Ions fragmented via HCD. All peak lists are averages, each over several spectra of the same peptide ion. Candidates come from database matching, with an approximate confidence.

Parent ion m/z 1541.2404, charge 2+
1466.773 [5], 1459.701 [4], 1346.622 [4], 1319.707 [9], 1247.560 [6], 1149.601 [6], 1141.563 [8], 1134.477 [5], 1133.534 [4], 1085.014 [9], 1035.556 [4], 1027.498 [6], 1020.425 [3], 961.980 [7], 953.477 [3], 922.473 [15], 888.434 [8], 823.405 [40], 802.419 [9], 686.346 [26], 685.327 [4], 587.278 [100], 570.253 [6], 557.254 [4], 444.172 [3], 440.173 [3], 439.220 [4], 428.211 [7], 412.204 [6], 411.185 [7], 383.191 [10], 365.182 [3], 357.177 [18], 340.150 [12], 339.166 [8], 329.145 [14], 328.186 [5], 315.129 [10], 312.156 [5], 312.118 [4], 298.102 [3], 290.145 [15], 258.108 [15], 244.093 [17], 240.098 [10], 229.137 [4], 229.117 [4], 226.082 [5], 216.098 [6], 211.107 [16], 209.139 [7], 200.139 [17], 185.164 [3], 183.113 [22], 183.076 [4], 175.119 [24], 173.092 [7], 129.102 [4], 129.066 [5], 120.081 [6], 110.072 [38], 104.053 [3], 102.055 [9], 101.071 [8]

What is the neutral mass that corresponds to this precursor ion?
It comes to 3080.466 Da, via (m/z − 1.00728) × 2.

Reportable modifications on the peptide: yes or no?
Yes, the peptide bears oxidation on M10.

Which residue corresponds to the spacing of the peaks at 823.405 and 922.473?
The residue matching the gap of 99.068 is valine (V), residue mass 99.068.

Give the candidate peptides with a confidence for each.
LNEAEQVLDM[Oxidation]FGDHFGLNIVHVPAEDR (prob. 0.99)

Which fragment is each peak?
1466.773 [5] [y13], 1459.701 [4] [?], 1346.622 [4] [?], 1319.707 [9] [y12], 1247.560 [6] [?], 1149.601 [6] [y10], 1141.563 [8] [?], 1134.477 [5] [?], 1133.534 [4] [?], 1085.014 [9] [?], 1035.556 [4] [y9], 1027.498 [6] [?], 1020.425 [3] [?], 961.980 [7] [y17^2+], 953.477 [3] [?], 922.473 [15] [y8], 888.434 [8] [?], 823.405 [40] [y7], 802.419 [9] [y14^2+], 686.346 [26] [y6], 685.327 [4] [?], 587.278 [100] [y5], 570.253 [6] [y5-17], 557.254 [4] [b5], 444.172 [3] [internal NEAE], 440.173 [3] [?], 439.220 [4] [?], 428.211 [7] [b4], 412.204 [6] [?], 411.185 [7] [b4-17], 383.191 [10] [?], 365.182 [3] [?], 357.177 [18] [b3], 340.150 [12] [b3-17], 339.166 [8] [b3-18], 329.145 [14] [internal AEQ], 328.186 [5] [internal VLD], 315.129 [10] [internal NEA], 312.156 [5] [?], 312.118 [4] [?], 298.102 [3] [?], 290.145 [15] [y2], 258.108 [15] [internal EQ], 244.093 [17] [internal NE], 240.098 [10] [internal EQ-18], 229.137 [4] [?], 229.117 [4] [internal LD], 226.082 [5] [internal NE-18], 216.098 [6] [internal NE-28], 211.107 [16] [b2-17], 209.139 [7] [?], 200.139 [17] [a2], 185.164 [3] [?], 183.113 [22] [?], 183.076 [4] [?], 175.119 [24] [y1], 173.092 [7] [?], 129.102 [4] [?], 129.066 [5] [?], 120.081 [6] [F immonium], 110.072 [38] [H immonium], 104.053 [3] [M immonium], 102.055 [9] [E immonium], 101.071 [8] [Q immonium]